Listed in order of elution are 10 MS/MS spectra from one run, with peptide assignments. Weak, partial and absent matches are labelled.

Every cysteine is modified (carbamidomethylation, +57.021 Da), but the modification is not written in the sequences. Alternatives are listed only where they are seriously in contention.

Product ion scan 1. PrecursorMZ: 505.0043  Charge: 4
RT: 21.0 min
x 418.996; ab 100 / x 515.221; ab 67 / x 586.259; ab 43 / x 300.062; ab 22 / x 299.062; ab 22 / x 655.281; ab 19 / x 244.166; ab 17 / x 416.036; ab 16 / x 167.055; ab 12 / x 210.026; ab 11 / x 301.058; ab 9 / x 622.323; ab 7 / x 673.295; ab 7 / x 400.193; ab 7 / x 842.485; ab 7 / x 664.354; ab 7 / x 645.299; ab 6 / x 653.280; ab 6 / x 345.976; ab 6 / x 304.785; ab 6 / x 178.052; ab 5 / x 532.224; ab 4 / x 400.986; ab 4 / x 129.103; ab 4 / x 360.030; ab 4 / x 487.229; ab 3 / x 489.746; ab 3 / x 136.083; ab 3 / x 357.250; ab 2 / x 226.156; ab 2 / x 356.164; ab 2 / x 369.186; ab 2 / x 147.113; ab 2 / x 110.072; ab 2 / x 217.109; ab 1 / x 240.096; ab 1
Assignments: 147.113 = y1 +K; 244.166 = y2 +P; 357.250 = y3 +L; 400.193 = b4; 515.221 = b5 +D; 586.259 = b6 +A; 673.295 = b7 +S; 129.103 = y1-18; 226.156 = y2-18; 664.354 = y13-17^2+; 655.281 = b7-18; 487.229 = a5; 645.299 = a7
Rank 1: ARGDDASTN[+0.9840]GTKQQGATLPK [85%]

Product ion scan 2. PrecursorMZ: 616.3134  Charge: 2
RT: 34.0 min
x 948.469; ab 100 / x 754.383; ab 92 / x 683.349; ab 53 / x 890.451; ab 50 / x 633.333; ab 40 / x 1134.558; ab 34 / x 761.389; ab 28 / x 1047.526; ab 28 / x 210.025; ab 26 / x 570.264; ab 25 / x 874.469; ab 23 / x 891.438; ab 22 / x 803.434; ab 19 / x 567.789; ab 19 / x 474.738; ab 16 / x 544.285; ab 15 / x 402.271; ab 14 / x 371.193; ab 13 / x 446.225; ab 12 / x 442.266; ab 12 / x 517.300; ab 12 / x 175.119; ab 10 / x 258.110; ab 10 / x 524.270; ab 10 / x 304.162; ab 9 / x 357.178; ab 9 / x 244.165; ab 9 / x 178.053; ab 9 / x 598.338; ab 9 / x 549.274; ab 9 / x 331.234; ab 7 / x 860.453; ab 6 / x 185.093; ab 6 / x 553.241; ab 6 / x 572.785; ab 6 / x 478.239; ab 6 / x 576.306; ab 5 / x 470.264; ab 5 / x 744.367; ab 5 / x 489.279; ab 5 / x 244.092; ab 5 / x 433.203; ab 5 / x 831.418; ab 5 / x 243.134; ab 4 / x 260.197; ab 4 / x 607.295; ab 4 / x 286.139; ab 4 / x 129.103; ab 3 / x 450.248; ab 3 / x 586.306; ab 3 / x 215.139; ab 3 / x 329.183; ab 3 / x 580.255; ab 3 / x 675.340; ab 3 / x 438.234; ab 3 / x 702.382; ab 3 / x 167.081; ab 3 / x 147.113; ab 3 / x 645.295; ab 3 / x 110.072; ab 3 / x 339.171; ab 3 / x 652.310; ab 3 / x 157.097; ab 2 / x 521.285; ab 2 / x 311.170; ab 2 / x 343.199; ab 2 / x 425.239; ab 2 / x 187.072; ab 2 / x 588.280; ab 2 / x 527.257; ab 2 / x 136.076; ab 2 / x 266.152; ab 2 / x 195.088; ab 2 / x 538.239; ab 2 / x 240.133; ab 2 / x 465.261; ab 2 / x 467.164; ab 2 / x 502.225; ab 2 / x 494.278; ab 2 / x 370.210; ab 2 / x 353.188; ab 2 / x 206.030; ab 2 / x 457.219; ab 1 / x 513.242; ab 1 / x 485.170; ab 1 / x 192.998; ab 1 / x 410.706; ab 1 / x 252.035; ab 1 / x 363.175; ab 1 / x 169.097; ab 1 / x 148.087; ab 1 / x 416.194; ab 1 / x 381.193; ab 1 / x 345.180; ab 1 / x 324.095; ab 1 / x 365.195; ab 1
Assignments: 175.119 = y1 +R; 304.162 = y2 +E; 433.203 = y3 +E; 570.264 = y4 +H; 683.349 = y5 +L; 754.383 = y6 +A; 891.438 = y7 +H; 446.225 = y7^2+; 948.469 = y8 +G; 474.738 = y8^2+; 1047.526 = y9 +V; 524.270 = y9^2+; 1134.558 = y10 +S; 567.789 = y10^2+; 185.093 = b2 +PS; 478.239 = b5 +VGH; 549.274 = b6 +A; 553.241 = y4-17; 167.081 = b2-18; 266.152 = b3-18; 157.097 = a2; 450.248 = a5; 521.285 = a6; 607.295 = precursor-18^2+; 195.088 = int(GH); 365.195 = int(VGHA); 110.072 = Imm-H
Rank 1: PSVGHALHEER [99%]

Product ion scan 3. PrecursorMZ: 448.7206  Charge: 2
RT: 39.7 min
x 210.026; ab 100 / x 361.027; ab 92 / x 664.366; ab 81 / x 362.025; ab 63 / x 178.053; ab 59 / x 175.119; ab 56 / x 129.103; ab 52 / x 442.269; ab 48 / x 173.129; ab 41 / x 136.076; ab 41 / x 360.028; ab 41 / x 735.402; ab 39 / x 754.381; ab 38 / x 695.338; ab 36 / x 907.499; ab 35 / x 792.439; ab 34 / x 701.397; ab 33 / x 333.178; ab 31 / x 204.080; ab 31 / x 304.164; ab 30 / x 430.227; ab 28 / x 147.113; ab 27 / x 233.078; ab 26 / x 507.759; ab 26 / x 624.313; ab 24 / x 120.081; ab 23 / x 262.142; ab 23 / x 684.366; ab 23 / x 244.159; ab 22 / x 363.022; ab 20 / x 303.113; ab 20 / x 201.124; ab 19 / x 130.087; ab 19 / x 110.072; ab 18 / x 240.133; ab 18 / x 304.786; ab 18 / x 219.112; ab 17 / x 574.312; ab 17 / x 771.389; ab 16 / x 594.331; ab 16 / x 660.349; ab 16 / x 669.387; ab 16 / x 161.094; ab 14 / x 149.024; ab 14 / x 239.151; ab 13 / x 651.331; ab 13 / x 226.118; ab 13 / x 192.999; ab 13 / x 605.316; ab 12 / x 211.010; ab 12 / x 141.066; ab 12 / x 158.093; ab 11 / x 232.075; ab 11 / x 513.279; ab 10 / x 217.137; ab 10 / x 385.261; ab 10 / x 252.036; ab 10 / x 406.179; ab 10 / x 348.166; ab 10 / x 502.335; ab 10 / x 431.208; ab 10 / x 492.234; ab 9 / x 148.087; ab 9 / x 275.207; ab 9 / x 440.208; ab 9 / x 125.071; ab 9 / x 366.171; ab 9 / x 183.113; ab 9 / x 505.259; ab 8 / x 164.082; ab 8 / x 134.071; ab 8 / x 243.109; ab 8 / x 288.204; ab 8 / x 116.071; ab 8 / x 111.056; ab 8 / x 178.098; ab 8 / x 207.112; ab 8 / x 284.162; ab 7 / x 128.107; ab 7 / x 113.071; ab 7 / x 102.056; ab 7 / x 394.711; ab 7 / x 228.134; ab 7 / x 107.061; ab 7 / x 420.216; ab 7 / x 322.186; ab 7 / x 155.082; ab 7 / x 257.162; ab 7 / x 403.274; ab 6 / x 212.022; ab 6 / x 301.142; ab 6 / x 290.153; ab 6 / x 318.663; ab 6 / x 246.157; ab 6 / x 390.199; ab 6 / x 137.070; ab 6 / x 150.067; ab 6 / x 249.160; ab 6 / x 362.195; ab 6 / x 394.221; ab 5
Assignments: 147.113 = y1 +K; 262.142 = y2 +D; 333.178 = y3 +A; 664.366 = y6 +AFL; 735.402 = y7 +A; 232.075 = b2 +CA; 303.113 = b3 +A; 129.103 = y1-18; 130.087 = y1-17; 204.080 = a2; 120.081 = Imm-F
Rank 1: CAAFLADK selected as M+1 [99%]

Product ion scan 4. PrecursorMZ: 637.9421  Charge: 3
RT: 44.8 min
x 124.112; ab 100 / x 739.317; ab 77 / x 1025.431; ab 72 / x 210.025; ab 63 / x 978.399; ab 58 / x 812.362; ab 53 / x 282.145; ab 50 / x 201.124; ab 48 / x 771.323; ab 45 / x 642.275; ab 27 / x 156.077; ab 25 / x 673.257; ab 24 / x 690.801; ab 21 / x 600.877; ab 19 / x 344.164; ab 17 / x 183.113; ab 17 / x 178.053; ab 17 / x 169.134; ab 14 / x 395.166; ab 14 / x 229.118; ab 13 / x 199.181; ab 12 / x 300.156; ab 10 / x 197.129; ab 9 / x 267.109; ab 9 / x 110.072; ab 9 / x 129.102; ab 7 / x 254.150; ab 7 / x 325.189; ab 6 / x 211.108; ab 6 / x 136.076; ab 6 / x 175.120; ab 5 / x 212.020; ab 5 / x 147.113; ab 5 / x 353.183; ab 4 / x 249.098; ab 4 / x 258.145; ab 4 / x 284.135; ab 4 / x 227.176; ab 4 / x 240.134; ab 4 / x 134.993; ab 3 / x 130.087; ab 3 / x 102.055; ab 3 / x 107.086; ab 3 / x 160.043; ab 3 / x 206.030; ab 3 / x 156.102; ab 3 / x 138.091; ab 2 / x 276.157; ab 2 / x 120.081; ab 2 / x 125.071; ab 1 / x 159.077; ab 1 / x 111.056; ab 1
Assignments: 156.077 = y1 +H; 284.135 = y2 +Q; 978.399 = y9; 673.257 = y12^2+ +M[+15.9949]GY; 771.323 = y14^2+ +PV; 229.118 = b2 +EV; 300.156 = b3 +A; 267.109 = y2-17; 395.166 = y3-17; 739.317 = y14-64^2+; 211.108 = b2-18; 282.145 = b3-18; 353.183 = b4-18; 102.055 = a1; 201.124 = a2; 240.134 = int(AAP); 344.164 = int(PVM[+15.9949]); 110.072 = Imm-H; 136.076 = Imm-Y
Rank 1: EVAAPVM[+15.9949]GYGAGETEQQH plus a sodium ion in place of a proton (+21.982 Da), site not determined [40%]

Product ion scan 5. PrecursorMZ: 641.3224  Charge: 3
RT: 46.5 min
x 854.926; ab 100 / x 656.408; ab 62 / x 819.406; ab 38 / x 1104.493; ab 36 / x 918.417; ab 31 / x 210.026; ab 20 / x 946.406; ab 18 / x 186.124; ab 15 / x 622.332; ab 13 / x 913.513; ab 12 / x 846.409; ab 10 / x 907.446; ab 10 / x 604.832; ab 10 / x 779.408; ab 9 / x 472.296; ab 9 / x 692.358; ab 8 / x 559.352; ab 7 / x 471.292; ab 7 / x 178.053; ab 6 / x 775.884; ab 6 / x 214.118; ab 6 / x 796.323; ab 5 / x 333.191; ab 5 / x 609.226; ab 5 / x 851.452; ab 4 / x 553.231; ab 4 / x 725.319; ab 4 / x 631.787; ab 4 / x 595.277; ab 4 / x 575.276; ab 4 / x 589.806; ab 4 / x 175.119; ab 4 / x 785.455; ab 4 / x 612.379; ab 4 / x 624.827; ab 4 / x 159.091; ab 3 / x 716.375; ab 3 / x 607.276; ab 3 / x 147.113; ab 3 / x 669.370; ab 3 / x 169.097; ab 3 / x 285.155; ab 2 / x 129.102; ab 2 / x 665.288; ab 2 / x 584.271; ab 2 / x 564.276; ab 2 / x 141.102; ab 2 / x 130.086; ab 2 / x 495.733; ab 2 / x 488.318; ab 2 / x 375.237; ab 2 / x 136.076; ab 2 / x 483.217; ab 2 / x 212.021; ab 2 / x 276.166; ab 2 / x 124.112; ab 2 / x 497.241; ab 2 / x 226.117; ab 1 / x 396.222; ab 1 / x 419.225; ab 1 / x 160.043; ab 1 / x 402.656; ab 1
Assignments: 175.119 = y1 +R; 276.166 = y2 +T; 375.237 = y3 +V; 488.318 = y4 +L; 559.352 = y5 +A; 656.408 = y6 +P; 785.455 = y7 +E; 913.513 = y8 +Q; 589.806 = y10^2+ +KD[+21.9819]; 775.884 = y14^2+; 819.406 = y15^2+ +S; 854.926 = y16^2+ +A; 214.118 = b2 +NV; 285.155 = b3 +A; 471.292 = y4-17; 846.409 = y16-17^2+; 186.124 = a2; 141.102 = int(PA-28); 169.097 = int(PA)
Rank 1: NVASVSADKDQEPALVTR with a sodium ion in place of a proton (+21.982 Da) (unlocalised) [90%]

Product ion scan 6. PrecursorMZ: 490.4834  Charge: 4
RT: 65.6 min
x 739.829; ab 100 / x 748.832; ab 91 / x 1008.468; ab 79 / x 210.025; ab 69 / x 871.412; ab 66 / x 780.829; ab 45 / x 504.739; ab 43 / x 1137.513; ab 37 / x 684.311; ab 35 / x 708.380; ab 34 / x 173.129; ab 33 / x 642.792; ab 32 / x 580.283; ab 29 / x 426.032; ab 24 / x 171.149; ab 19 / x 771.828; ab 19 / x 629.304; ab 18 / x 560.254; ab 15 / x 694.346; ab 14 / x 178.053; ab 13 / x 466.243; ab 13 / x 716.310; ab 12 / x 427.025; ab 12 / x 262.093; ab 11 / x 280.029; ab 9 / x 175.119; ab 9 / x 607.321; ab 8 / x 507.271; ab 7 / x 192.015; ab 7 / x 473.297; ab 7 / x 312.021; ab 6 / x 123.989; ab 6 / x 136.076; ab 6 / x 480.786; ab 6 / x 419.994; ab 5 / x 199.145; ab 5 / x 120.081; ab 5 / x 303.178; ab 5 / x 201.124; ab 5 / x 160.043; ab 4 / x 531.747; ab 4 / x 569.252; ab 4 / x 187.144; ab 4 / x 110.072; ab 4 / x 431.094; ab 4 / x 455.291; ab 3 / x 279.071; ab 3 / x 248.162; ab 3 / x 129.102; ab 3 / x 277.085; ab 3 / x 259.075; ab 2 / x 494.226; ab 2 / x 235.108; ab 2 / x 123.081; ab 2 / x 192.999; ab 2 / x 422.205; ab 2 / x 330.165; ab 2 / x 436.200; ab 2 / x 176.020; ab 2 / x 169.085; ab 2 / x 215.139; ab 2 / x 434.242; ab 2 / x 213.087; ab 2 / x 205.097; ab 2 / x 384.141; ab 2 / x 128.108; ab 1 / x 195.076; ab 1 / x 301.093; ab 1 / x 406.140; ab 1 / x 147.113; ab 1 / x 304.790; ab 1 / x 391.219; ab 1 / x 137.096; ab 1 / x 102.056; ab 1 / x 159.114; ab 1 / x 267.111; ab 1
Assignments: 175.119 = y1 +R; 303.178 = y2 +Q; 466.243 = y3 +Y; 580.283 = y4 +N; 708.380 = y5 +K; 871.412 = y6 +M[+31.9898]; 1008.468 = y7 +H; 504.739 = y7^2+; 1137.513 = y8 +E; 642.792 = y9^2+ +F; 716.310 = y10^2+ +M[+15.9949]; 780.829 = y11^2+ +E; 199.145 = b2 +VV; 560.254 = y8-18^2+; 684.311 = y10-64^2+; 748.832 = y11-64^2+; 771.828 = y11-18^2+; 171.149 = a2; 173.129 = int(SI-28); 201.124 = int(SI); 259.075 = int(EM[+15.9949]-18); 267.111 = int(EH); 277.085 = int(EM[+15.9949]); 330.165 = int(SIE); 102.056 = Imm-E; 110.072 = Imm-H; 120.081 = Imm-F; 136.076 = Imm-Y
Rank 1: VVSIEM[+15.9949]FEHM[+31.9898]KNYQR [85%]

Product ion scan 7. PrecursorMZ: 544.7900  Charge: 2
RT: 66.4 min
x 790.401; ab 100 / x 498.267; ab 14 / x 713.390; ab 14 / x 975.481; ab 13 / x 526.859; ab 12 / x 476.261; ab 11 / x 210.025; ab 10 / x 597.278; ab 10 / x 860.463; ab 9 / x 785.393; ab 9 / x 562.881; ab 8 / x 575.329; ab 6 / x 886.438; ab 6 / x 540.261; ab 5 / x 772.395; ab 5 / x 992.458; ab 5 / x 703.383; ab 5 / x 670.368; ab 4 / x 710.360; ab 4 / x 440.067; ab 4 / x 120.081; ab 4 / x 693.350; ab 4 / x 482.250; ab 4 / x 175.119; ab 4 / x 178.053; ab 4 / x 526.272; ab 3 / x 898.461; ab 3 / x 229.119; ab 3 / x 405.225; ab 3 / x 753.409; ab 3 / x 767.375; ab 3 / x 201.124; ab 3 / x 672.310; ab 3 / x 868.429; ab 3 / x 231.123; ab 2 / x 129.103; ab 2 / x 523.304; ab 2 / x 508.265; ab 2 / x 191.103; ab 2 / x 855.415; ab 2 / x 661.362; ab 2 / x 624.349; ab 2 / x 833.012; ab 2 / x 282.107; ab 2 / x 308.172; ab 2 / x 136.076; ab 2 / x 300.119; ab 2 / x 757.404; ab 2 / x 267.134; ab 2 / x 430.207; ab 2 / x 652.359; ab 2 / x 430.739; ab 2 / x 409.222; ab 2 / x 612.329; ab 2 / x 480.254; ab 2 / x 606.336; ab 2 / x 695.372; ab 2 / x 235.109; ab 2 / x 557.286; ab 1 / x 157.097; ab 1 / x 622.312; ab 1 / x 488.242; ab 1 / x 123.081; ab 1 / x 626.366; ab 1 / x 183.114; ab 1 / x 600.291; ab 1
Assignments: 191.103 = y2 +TA; 498.267 = y5 +HGL; 626.366 = y6 +K; 713.390 = y7 +S; 860.463 = y8 +F; 430.739 = y8^2+; 975.481 = y9 +D; 488.242 = y9^2+; 229.119 = b2 +ID; 785.393 = b7; 898.461 = b8 +L; 480.254 = y5-18; 695.372 = y7-18; 710.360 = b6-18; 767.375 = b7-18; 201.124 = a2; 308.172 = int(HGL); 409.222 = int(HGLT); 120.081 = Imm-F
Rank 1: IDFSKHGLTA [99%]

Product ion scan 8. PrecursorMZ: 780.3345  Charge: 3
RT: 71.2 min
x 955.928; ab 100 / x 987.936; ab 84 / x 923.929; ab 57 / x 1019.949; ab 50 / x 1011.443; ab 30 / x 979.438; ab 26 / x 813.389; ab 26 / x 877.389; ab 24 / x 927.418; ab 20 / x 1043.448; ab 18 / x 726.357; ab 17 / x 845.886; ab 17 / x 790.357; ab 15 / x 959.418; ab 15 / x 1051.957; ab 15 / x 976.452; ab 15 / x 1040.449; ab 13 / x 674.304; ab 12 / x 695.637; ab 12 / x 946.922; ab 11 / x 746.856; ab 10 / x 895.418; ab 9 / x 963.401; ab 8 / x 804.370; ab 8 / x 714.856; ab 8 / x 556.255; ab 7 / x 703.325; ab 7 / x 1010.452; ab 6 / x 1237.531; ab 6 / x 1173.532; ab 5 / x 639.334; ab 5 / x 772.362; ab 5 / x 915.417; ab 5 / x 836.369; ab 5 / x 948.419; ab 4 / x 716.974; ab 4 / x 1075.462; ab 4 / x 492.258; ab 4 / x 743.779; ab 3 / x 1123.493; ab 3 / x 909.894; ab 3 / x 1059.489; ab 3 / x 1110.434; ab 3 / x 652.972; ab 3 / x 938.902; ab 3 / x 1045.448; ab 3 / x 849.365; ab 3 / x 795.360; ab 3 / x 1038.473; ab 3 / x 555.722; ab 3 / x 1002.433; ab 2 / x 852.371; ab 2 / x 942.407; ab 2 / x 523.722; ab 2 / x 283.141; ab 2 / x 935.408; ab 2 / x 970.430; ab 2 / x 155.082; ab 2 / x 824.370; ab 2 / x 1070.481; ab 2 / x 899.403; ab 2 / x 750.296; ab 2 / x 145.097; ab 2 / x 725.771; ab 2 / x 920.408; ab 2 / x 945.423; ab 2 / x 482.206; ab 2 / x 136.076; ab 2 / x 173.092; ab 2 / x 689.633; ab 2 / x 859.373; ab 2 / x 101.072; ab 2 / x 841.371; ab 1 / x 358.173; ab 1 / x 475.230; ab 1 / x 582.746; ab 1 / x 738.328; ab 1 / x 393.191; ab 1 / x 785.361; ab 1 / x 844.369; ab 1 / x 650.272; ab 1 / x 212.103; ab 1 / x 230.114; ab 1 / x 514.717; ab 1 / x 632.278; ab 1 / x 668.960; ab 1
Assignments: 393.191 = y3 +M[+15.9949]AR; 556.255 = y4 +Y; 703.325 = y5 +F; 790.357 = y6 +S; 877.389 = y7 +S; 1040.449 = y8 +Y; 844.369 = y13^2+; 909.894 = y14^2+ +M; 173.092 = b2 +AT; 358.173 = b4 +QG; 650.272 = b11^2+; 492.258 = y4-64; 726.357 = y6-64; 813.389 = y7-64; 859.373 = y7-18; 976.452 = y8-64; 155.082 = b2-18; 283.141 = b3-18; 145.097 = a2; 101.072 = Imm-Q; 136.076 = Imm-Y
Rank 1: ATQGYMDRVNM[+31.9898]YSSFYM[+15.9949]AR [35%]

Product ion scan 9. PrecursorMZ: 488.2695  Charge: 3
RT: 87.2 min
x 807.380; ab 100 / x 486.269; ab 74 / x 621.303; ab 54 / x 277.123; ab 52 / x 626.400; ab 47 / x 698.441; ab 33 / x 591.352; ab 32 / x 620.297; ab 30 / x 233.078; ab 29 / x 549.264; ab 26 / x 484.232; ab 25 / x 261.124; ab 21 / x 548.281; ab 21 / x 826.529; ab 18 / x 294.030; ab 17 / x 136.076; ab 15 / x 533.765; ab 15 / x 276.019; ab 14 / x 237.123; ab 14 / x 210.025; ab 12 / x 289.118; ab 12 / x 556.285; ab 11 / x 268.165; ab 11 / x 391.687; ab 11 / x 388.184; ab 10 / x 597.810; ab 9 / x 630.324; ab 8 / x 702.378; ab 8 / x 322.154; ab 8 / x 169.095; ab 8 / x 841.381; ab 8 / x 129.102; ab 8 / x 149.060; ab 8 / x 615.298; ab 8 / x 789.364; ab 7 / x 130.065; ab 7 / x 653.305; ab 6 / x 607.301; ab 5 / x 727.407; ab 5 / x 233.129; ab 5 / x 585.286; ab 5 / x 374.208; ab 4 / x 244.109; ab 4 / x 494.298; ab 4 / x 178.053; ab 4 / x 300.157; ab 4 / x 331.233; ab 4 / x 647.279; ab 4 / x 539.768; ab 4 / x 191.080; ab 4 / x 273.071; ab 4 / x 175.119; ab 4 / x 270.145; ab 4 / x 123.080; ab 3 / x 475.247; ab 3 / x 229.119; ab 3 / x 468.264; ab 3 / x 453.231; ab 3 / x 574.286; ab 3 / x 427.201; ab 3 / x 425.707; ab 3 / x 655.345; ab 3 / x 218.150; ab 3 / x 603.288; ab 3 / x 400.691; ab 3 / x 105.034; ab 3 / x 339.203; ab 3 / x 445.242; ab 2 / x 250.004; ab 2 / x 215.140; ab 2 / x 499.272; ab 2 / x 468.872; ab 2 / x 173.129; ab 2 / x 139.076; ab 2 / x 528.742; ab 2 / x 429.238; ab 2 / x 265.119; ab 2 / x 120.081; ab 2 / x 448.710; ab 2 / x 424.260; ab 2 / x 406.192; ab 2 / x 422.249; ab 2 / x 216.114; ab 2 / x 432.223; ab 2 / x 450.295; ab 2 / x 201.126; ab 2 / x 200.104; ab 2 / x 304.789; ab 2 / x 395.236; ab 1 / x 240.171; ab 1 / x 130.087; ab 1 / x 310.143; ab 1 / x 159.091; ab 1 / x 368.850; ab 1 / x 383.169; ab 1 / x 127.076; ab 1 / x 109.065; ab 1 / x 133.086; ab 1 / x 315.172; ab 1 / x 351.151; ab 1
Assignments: 218.150 = y2 +AK; 331.233 = y3 +I; 494.298 = y4 +Y; 591.352 = y5 +P; 406.192 = b3 +[+42.0106]-TYV; 574.286 = b5 +PA; 129.102 = y1-18; 130.087 = y1-17; 201.126 = y2-17; 702.378 = y6-17; 289.118 = b2-18; 388.184 = b3-18; 556.285 = b5-18; 655.345 = b6-18; 136.076 = Imm-Y
Rank 1: [+42.0106]-TYVPAVAQPYIAK [40%]

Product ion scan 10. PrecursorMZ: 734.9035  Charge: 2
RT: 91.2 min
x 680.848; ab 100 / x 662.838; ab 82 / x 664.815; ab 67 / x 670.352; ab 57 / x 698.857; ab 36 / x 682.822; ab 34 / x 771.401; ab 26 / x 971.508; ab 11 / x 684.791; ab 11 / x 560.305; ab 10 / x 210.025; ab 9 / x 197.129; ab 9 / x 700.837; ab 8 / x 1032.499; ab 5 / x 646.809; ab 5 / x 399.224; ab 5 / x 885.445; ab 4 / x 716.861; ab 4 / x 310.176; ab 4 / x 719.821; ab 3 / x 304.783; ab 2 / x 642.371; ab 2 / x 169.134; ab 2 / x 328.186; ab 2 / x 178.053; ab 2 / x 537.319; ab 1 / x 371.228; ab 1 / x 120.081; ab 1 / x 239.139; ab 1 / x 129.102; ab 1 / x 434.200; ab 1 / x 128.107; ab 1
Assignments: 560.305 = y6; 771.401 = y8 +PN; 971.508 = y10 +SL; 328.186 = b3 +[+42.0106]-LTA; 399.224 = b4 +A; 129.102 = y1-18; 239.139 = b2-18; 310.176 = b3-18; 128.107 = a1; 371.228 = a4
Rank 1: [+42.0106]-LTAAVSLPNPASSAK [40%]

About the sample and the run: Sampled organism(s): Chlamydomonas reinhardtii. The sample: material: isolated lipid droplets; treatment: nitrogen starvation; genotype: abhd1-1 knockout. Proteins were proteolysed with trypsin. Spectrometer: Q Exactive HF.